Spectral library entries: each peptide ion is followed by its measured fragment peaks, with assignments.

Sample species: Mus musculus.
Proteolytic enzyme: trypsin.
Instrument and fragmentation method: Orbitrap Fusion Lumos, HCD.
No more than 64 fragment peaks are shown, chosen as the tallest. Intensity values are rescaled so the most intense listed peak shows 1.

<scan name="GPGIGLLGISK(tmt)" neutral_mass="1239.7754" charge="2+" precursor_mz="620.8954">
<mzs>120.081 143.118 155.081 172.108 175.119 178.201 183.149 185.165 195.149 212.103 213.160 223.144 228.134 229.129 230.170 239.175 240.170 248.180 268.166 269.124 279.182 280.166 284.197 297.192 315.260 325.187 337.187 341.218 343.254 354.214 365.255 376.276 382.209 393.250 410.276 423.235 449.287 450.271 456.338 463.308 467.298 477.282 495.293 505.334 530.314 576.392 610.412 615.403 633.413 652.305 709.923 710.425 729.486 746.497 757.480 767.938 794.425 824.482 849.385 859.581 916.602 1003.555 1004.559 1086.708</mzs>
<intensities>0.23 0.07 0.22 0.08 0.11 0.11 0.05 0.16 0.04 0.34 0.05 0.03 0.04 0.07 0.54 0.07 0.08 0.04 0.04 0.08 0.11 0.08 0.04 0.36 0.04 0.10 0.04 0.05 0.13 0.10 0.07 0.31 0.08 0.07 0.06 0.07 0.05 0.08 0.17 0.52 0.14 0.10 0.06 0.07 0.06 0.16 0.18 0.03 1.00 0.08 0.05 0.10 0.07 0.60 0.06 0.11 0.04 0.04 0.10 0.14 0.50 0.04 0.08 0.06</intensities>
<ion>"" "" "b2" "" "" "" "" "" "" "b3" "" "" "int. GIG" "" "cleaved tag" "" "" "" "int. PGI" "" "" "" "int. IGL" "a4" "" "b4" "" "int. GIGL" "" "a5" "" "y1" "b5" "" "" "" "" "" "" "y2" "a6" "b6-H2O" "b6" "" "" "y3" "" "y4-H2O" "y4" "" "" "" "" "y5" "" "" "" "" "" "y6" "y7" "" "" "y9"</ion>
</scan>
Conf.: very strong, 99%

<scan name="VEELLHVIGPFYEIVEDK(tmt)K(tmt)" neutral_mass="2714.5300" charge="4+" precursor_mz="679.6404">
<mzs>120.081 136.076 155.081 178.199 178.206 185.165 201.123 209.140 215.139 217.134 229.118 230.170 237.135 251.150 265.118 293.113 302.150 350.219 358.161 367.271 376.276 424.784 471.245 489.306 493.277 538.840 576.404 579.416 584.329 592.346 595.382 622.320 650.897 659.903 693.393 705.430 706.361 721.388 733.533 741.435 792.462 814.967 820.457 848.559 863.494 863.997 892.005 892.505 918.545 919.544 922.553 933.540 948.547 949.050 977.603 990.561 1032.627 1035.637 1076.671 1161.670 1162.675 1234.682 1324.730 1527.787</mzs>
<intensities>0.11 0.59 0.08 0.18 0.11 0.06 0.22 0.07 0.08 0.11 0.20 0.28 0.08 0.06 0.08 0.14 0.06 0.12 0.09 0.47 0.27 0.25 0.08 0.54 0.09 1.00 0.08 0.07 0.08 0.08 0.66 0.10 0.13 0.47 0.13 0.06 0.06 0.55 0.13 0.29 0.10 0.09 0.45 0.08 0.08 0.11 0.11 0.21 0.06 0.15 0.10 0.29 0.11 0.16 0.13 0.32 0.11 0.06 0.10 0.07 0.08 0.16 0.06 0.07</intensities>
<ion>"imm(F)" "imm(Y)" "int. GP" "" "" "" "a2" "int. HV-CO" "" "" "b2" "cleaved tag" "int. HV" "int. LH" "int. YE-CO" "int. YE" "int. GPF" "int. LHV" "b3" "y2++" "y1" "y3++" "b4" "y4++" "int. ELLH" "y5++" "" "" "b5" "" "y6++" "" "y7-H2O++" "y7++" "a6" "" "" "b6" "y2" "y8++" "a7" "y9++" "b7" "y3" "y10++" "y10++ isotope" "y11++" "y11++ isotope" "" "" "" "b8" "y12++" "y12++ isotope" "y4" "b9" "" "" "y5" "" "" "b11" "" ""</ion>
</scan>
Conf.: very strong, 99%